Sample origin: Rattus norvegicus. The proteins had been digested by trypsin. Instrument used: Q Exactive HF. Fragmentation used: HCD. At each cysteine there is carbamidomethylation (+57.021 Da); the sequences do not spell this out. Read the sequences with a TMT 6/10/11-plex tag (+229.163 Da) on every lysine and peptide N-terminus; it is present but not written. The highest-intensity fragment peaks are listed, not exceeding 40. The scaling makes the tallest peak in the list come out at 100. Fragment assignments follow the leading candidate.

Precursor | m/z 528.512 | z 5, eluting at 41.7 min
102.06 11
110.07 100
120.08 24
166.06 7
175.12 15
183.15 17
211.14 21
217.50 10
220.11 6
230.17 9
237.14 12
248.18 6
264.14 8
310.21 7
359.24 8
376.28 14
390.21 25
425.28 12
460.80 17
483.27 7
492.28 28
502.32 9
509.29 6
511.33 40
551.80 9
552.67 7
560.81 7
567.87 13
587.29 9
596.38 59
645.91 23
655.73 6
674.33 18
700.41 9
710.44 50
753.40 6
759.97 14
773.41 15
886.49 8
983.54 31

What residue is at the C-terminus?
R, that is, arginine.

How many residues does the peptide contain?
Its length is 19 residues.

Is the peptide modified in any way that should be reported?
None.

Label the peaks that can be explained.
175.12 y1, 390.21 y3, 264.14 y4++, 674.33 y5, 773.41 y6, 886.49 y7, 983.54 y8, 492.28 y8++, 560.81 y9++, 483.27 y12+++, 425.28 b3++, 460.80 b4++, 511.33 b5++, 567.87 b6++, 596.38 b7++, 645.91 b8++, 710.44 b9++, 759.97 b10++, 552.67 b11+++, 655.73 b14+++, 551.80 y9-H2O++, 502.32 b5-H2O++, 183.15 int PL-CO, 211.14 int PL, 237.14 int VH, 310.21 int PLV, 102.06 imm. E, 110.07 imm. H, 120.08 imm. F, 230.17 intact tag

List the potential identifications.
KYVATLGVEVHPLVFHTNR (99%)

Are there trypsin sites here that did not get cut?
1, after K1.

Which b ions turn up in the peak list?
b3, b4, b5, b6, b7, b8, b9, b10, b11 and b14.

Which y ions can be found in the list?
y1, y3, y4, y5, y6, y7, y8, y9 and y12.

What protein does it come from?
GTP-binding nuclear protein Ran (Ran, P62828), residues 38 to 56.